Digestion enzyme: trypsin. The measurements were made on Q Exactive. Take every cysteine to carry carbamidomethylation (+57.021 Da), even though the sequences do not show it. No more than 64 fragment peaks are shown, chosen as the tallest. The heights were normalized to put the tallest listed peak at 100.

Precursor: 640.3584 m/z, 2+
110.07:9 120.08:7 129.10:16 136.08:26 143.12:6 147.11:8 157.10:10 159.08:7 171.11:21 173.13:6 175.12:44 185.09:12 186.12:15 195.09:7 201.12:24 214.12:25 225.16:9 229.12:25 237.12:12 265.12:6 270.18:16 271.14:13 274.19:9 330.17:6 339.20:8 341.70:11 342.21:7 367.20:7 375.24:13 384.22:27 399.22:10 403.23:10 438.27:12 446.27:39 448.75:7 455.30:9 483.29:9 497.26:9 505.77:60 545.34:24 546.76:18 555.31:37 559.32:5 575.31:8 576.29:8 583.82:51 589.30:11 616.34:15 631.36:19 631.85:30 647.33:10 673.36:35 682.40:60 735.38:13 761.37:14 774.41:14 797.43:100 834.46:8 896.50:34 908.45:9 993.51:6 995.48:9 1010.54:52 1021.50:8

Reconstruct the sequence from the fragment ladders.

The precursor m/z of 640.3584 at charge 2+ translates to a neutral mass of 1278.702 Da.

y series (read from the C-terminus; start 19.018, water plus a proton):
y1 175.12: +156.10 = R
y2 274.19: +99.07 = V
y3 375.24: +101.05 = T
y4 446.27: +71.03 = A
y5 545.34: +99.07 = V
y6 682.40: +137.06 = H
y7 797.43: +115.03 = D
y8 896.50: +99.07 = V
y9 1010.54: +114.04 = N
Difference between MH+ and the last y ion: 269.17 = possibly L/I + R (order not shown)

b series read N-terminus first; origin at a proton (1.007):
b2 171.11: +170.10 = possibly A + V, or G + L/I (order not shown)
b3 270.18: +99.07 = V
b4 384.22: +114.04 = N
b5 483.29: +99.07 = V
b7 735.38: +252.09 = possibly D + H (order not shown)

What the steps support is [170.10]VNVDHVATVR; they leave the rest open.

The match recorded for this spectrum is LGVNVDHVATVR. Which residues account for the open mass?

170.10 = LG (calculated 170.106)
The peptide's calculated mass is 1278.704 Da.

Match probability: 0.99
Marked peaks: 175.12 = y1; 274.19 = y2; 375.24 = y3; 446.27 = y4; 545.34 = y5; 682.40 = y6; 341.70 = y6 2+; 797.43 = y7; 399.22 = y7 2+; 896.50 = y8; 448.75 = y8 2+; 1010.54 = y9; 505.77 = y9 2+; 555.31 = y10 2+; 583.82 = y11 2+; 171.11 = b2; 270.18 = b3; 384.22 = b4; 483.29 = b5; 735.38 = b7; 993.51 = y9-NH3; 497.26 = y9-NH3 2+; 367.20 = b4-NH3; 143.12 = a2; 455.30 = a5; 631.36 = precursor-H2O 2+; 631.85 = precursor-NH3 2+; 129.10 = int GV-CO; 157.10 = int GV; 173.13 = int TV-CO; 186.12 = int VN-CO; 201.12 = int TV; 214.12 = int VN; 271.14 = int GVN; 110.07 = imm. H
Further peaks fit a co-eluting peptide: ADPSFNAAMQAR (2+, m/z 639.80): 576.29 = y5; 647.33 = y6; 761.37 = y7; 995.48 = y9